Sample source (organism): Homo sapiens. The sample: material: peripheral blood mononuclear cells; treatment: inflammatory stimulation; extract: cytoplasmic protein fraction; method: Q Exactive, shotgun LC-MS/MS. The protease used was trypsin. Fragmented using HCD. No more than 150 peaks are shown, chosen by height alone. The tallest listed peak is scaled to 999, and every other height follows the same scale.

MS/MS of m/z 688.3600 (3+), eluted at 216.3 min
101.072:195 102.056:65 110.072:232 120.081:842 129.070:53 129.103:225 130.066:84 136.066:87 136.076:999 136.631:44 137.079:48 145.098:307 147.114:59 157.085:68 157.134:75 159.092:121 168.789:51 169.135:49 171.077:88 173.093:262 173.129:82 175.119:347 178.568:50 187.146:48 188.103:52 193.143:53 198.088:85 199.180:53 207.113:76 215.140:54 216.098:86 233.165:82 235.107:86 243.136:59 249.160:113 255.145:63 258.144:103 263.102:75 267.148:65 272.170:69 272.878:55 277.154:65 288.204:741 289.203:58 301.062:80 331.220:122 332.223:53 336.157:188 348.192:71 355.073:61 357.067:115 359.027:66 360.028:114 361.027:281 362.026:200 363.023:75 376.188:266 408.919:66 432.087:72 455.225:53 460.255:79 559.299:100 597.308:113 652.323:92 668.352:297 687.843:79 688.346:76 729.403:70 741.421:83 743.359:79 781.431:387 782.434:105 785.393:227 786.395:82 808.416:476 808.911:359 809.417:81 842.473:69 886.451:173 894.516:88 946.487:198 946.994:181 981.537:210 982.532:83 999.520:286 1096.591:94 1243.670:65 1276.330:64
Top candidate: QSSLGLSFFN[+0.9840]SILAHGDLR
Probability: 75%
Lower-ranked matches: QSSLGLSFFNSILAHGDLR at M+1 (25%)
Species: Homo sapiens; Observed mass: 2062.058 Da
Ions assigned for the first candidate: 101.072 a1, 110.072 imm(H), 120.081 imm(F), 175.119 y1, 188.103 a2, 198.088 b2-H2O, 216.098 b2, 258.144 int SLG, 288.204 y2, 348.192 int LSF, 455.225 b5-H2O, 460.255 y4, 597.308 y5, 668.352 y6, 781.431 y7, 782.434 y7 13C, 894.516 y8, 981.537 y9, 982.532 y9 13C, 1096.591 y10